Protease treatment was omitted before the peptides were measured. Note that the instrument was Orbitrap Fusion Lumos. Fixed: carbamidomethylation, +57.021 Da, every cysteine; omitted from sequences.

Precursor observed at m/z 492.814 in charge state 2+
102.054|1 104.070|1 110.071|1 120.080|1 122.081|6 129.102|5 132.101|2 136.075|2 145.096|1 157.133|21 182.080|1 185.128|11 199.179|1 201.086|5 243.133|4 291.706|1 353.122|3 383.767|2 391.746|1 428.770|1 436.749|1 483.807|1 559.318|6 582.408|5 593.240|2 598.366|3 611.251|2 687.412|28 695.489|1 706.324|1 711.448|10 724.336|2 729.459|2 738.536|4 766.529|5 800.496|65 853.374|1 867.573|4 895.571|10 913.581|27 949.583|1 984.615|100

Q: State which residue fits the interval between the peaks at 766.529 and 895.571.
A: Subtraction gives 129.042, which matches the residue mass of glutamate (E) (129.043).

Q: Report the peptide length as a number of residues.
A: Peptide length = 9 residues.

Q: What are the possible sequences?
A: ALLKRLAEA
Estimated probability: 99%

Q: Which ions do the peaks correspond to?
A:
102.054 imm(E)
157.133 a2
185.128 b2
201.086 y2-H2O
291.706 b5²⁺
383.767 b7²⁺
391.746 y7-H2O²⁺
483.807 p-H2O²⁺
559.318 y5
582.408 b5
687.412 y6
695.489 b6
738.536 a7
766.529 b7
800.496 y7
867.573 a8
895.571 b8
913.581 y8
984.615 p

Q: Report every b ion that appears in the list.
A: b2, b5, b6, b7 and b8.

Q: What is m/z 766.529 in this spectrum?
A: The peak at m/z 766.529 is b7: the first 7 residues (ALLKRLA), charge 1+.

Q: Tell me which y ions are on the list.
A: y5, y6, y7 and y8.